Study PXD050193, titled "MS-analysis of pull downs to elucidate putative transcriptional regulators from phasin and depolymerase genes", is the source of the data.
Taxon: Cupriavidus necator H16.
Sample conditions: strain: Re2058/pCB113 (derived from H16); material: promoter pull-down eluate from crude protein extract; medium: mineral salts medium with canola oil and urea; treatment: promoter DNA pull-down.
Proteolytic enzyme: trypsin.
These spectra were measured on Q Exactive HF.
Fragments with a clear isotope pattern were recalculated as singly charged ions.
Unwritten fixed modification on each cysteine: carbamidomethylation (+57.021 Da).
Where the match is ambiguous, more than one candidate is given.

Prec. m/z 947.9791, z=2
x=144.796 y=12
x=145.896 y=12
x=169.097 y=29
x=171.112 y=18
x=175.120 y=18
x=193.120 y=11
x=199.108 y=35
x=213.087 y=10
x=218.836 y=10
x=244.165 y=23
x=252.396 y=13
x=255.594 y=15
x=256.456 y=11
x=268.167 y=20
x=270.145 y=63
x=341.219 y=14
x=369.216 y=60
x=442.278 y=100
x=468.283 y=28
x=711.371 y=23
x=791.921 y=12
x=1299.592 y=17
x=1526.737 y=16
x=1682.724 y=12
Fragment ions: 175.120 is y1 +R, 442.278 is y4 +PVA, 711.371 is y7 +PGD, 1299.592 is y13, 1526.737 is y15 +VQ, 199.108 is b2 +TP, 270.145 is b3 +A, 369.216 is b4 +V, 468.283 is b5 +V, 171.112 is a2, 341.219 is a4, 169.097 is PA internal, 213.087 is DP internal, 268.167 is PAV internal
Possible sequences:
* TPAVVQSVDDATPGDPVAR	90%
PTMs: none | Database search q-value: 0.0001 | Order not fixed by the main ion series: T1-P2, S7-T12, P13-D15, P16-A18